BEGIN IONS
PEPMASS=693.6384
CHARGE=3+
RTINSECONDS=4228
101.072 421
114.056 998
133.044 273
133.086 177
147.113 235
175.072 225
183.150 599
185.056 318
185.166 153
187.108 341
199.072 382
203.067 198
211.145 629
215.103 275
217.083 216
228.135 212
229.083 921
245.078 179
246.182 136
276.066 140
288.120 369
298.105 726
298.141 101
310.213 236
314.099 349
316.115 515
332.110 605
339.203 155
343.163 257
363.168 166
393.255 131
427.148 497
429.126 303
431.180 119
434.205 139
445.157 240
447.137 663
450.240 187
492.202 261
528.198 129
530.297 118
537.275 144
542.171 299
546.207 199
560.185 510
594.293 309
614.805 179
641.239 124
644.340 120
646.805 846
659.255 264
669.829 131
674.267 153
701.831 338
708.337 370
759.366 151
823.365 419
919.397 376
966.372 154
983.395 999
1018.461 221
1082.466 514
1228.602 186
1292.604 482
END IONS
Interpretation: [+42.0106]-ADSEDVQPLVC[+57.0215]DNGSGM[+15.9949]VK - confident, 99%
Modifications: acetylation on the N-terminus, carbamidomethylation on C11 and oxidation on M17
Error: +0.1 ppm
Intensity explained: 91%
Taxon: Marchantia polymorpha
Observed mass: 2077.893 Da
Order not shown by the fragments: P8-L9, G16-M17
Fragment matches:
983.395	y9
114.056	b1
229.083	b2
646.805	y12^2+
298.105	b3-H2O
447.137	DSED internal
211.145	PL internal
332.110	DSE internal
183.150	PL-CO internal
316.115	b3
1082.466	y10
560.185	b5
427.148	b4-H2O
1292.604	y12
101.072	Imm-Q
823.365	y8
199.072	SE-H2O internal
919.397	y9-CH4SO
708.337	y7
288.120	a3
314.099	DSE-H2O internal
187.108	DV-CO internal
701.831	y13-H2O^2+
185.056	DS-H2O internal
594.293	y6
542.171	b5-H2O
215.103	DV internal
133.044	Imm-C(cam)
659.255	b6
492.202	y9^2+
343.163	DVQ internal
445.157	b4
310.213	PLV internal
147.113	y1
175.072	DS-CO internal
1018.461	y10-CH4SO
217.083	SE internal
228.135	VQ internal
203.067	DS internal
450.240	y4
1228.602	y12-CH4SO
614.805	y12-CH4SO^2+
245.078	ED internal
339.203	QPL internal
966.372	y9-NH3
759.366	y8-CH4SO
537.275	y5
276.066	C[+57.0215]D internal
246.182	y2
641.239	b6-H2O
644.340	y7-CH4SO
431.180	SEDV internal
530.297	y6-CH4SO

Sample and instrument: Sample species: Marchantia polymorpha. Enzymatic digestion was performed using trypsin. Mass spectrometer Q Exactive, fragmentation HCD.